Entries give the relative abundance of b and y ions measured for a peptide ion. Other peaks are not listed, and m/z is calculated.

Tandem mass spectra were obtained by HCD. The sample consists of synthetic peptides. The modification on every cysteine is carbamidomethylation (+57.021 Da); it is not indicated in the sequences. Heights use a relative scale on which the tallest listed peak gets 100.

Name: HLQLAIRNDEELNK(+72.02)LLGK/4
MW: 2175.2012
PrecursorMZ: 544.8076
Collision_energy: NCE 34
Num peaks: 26
147.113 18 y1
204.134 74 y2
251.150 64 b2
315.713 4 y5^2
317.218 48 y3
379.209 22 b3
416.761 3 b7^2
430.302 31 y4
492.293 18 b4
531.296 36 b9^2
563.330 11 b5
582.976 19 b14^3
595.817 53 b10^2
630.419 30 y5
660.339 100 b11^2
676.414 5 b6
716.881 21 b12^2
744.461 53 y6
773.902 21 b13^2
857.545 12 y7
873.960 8 b14^2
986.588 2 y8
1061.585 3 b9
1190.628 2 b10
1319.670 4 b11
1546.797 3 b13

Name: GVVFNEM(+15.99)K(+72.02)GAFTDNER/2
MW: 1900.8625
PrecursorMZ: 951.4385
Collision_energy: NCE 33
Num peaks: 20
157.097 21 b2
175.119 32 y1
256.166 37 b3
304.162 18 y2
403.234 3 b4
418.204 38 y3
533.231 18 y4
628.782 2 y10^2
634.279 34 y5
646.320 3 b6
781.348 40 y6
852.385 21 y7
909.406 100 y8
993.471 9 b8
1109.522 41 y9
1256.558 18 y10
1268.598 2 b11
1385.600 10 y11
1499.643 12 y12
1646.712 6 y13

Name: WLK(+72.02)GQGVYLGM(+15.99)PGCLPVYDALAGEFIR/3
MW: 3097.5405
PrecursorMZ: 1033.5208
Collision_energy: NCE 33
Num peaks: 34
175.119 6 y1
288.203 1 y2
300.171 2 b2
311.171 1 y5^2
421.232 1 b7^2
435.271 6 y3
500.287 7 b3
502.764 2 b8^2
557.308 2 b4
559.306 1 b9^2
564.314 1 y4
587.816 2 b10^2
621.336 16 y5
661.334 1 b11^2
675.856 3 y12^2
685.367 2 b5
692.373 15 y6
732.398 2 y13^2
742.388 2 b6
805.457 9 y7
841.457 11 b7
876.494 21 y8
991.521 15 y9
1004.520 8 b8
1117.604 4 b9
1154.584 28 y10
1174.625 4 b10
1253.652 7 y11
1321.661 10 b11
1350.705 100 y12
1406.180 1 b25^2
1463.789 9 y13
1475.735 1 b13
1680.841 3 y15

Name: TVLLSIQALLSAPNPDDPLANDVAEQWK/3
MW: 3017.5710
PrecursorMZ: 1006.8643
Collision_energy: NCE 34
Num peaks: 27
147.113 10 y1
201.123 60 b2
314.207 50 b3
333.192 30 y2
427.292 12 b4
461.251 17 y3
514.324 8 b5
590.293 22 y4
627.408 7 b6
635.825 12 y11^2
661.330 35 y5
755.466 4 b7
760.399 26 y6
799.378 22 y14^2
826.503 26 b8
875.426 19 y7
904.926 9 y16^2
939.587 8 b9
940.445 2 y17^2
989.469 38 y8
1060.506 49 y9
1173.590 12 y10
1270.643 100 y11
1385.670 20 y12
1500.697 8 y13
1597.749 34 y14
1808.845 12 y16

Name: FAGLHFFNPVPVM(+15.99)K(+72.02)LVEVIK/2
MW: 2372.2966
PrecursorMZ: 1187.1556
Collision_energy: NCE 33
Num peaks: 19
147.113 17 y1
219.113 9 b2
260.197 20 y2
276.134 23 b3
359.265 11 y3
488.308 23 y4
526.277 59 b5
587.376 13 y5
673.346 58 b6
700.460 9 y6
820.414 35 b7
837.429 20 b14^2
934.457 67 b8
1031.510 9 b9
1130.578 100 b10
1243.733 28 y10
1326.699 14 b12
1439.854 29 y12
1473.735 12 b13

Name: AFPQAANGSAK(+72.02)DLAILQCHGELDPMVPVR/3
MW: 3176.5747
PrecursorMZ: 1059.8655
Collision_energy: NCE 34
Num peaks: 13
175.119 17 y1
186.124 1 y3^2
219.113 2 b2
371.240 18 y3
470.309 3 y4
515.261 2 b5
625.322 3 y11^2
698.402 100 y6
813.429 4 y7
926.513 4 y8
1055.555 2 y9
1112.577 13 y10
1249.636 7 y11

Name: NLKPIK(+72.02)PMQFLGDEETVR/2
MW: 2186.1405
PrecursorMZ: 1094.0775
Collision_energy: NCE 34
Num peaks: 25
175.119 9 y1
228.134 14 b2
274.187 2 y2
356.229 3 b3
375.235 5 y3
453.282 4 b4
504.278 5 y4
566.366 4 b5
633.320 28 y5
711.340 3 y12^2
748.347 2 y6
766.482 10 b6
805.369 9 y7
811.398 6 y13^2
916.467 5 y15^2
918.453 7 y8
980.514 12 y16^2
1065.521 9 y9
1193.580 4 y10
1324.620 5 y11
1421.673 100 y12
1621.789 15 y13
1734.873 4 y14
1831.926 62 y15
1960.021 1 y16

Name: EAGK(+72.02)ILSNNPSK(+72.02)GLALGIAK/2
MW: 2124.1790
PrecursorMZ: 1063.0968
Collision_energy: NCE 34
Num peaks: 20
147.113 25 y1
201.087 6 b2
218.150 37 y2
258.108 7 b3
388.255 48 y4
458.225 68 b4
501.340 31 y5
571.309 31 b5
572.377 33 y6
684.393 7 b6
685.461 12 y7
742.482 47 y8
942.598 15 y9
1029.630 11 y10
1126.683 100 y11
1240.726 22 y12
1354.769 31 y13
1441.801 65 y14
1554.885 55 y15
1667.969 17 y16

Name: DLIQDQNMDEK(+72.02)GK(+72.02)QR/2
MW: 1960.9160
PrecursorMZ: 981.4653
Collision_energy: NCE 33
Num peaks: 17
175.119 31 y1
229.118 100 b2
303.178 33 y2
342.202 32 b3
470.261 5 b4
503.294 19 y3
560.315 92 y4
585.288 5 b5
760.431 52 y5
889.474 61 y6
958.430 3 b8
1004.501 83 y7
1135.541 57 y8
1249.584 68 y9
1377.643 33 y10
1492.670 73 y11
1620.728 29 y12